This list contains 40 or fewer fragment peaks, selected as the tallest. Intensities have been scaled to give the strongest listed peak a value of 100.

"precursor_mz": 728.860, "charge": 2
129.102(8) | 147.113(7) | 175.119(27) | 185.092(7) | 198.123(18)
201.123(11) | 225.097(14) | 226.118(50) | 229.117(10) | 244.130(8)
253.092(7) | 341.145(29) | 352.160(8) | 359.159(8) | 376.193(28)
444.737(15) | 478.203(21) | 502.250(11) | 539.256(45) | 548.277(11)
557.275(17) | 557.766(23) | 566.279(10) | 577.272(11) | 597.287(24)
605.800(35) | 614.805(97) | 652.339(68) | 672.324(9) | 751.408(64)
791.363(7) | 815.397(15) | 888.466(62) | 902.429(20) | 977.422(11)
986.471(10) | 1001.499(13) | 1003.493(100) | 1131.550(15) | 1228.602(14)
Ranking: {"LDPQN[Deamidated]HVLYSNR": "99%"}
PTMs: deamidation on N5; Theoretical neutral mass: 1455.7106 Da; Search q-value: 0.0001; Observed mass: 1455.705 Da; Residues whose order the peaks leave open: S10-N11
Labelled peaks: 175.119 is y1; 198.123 is PQ-28 internal; 201.123 is a2; 225.097 is N[Deamidated]H-28 internal; 226.118 is PQ internal; 229.117 is b2; 253.092 is N[Deamidated]H internal; 341.145 is DPQ internal; 352.160 is N[Deamidated]HV internal; 376.193 is y3; 444.737 is y7^2+; 478.203 is PQN[Deamidated]H internal; 502.250 is y8^2+; 539.256 is y4; 557.275 is y9-18^2+; 557.766 is y9-17^2+; 566.279 is y9^2+; 577.272 is PQN[Deamidated]HV internal; 605.800 is y10-18^2+; 614.805 is y10^2+; 652.339 is y5; 672.324 is y11^2+; 751.408 is y6; 888.466 is y7; 986.471 is y8-17; 1003.493 is y8; 1131.550 is y9; 1228.602 is y10

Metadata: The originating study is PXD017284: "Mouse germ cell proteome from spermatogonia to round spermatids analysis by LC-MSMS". Source organism: Mus musculus. The sample: material: male germ cells; time: round spermatids; fraction: fraction 1. The protein sample was treated with trypsin for digestion. Spectra were recorded on Q Exactive HF using HCD fragmentation.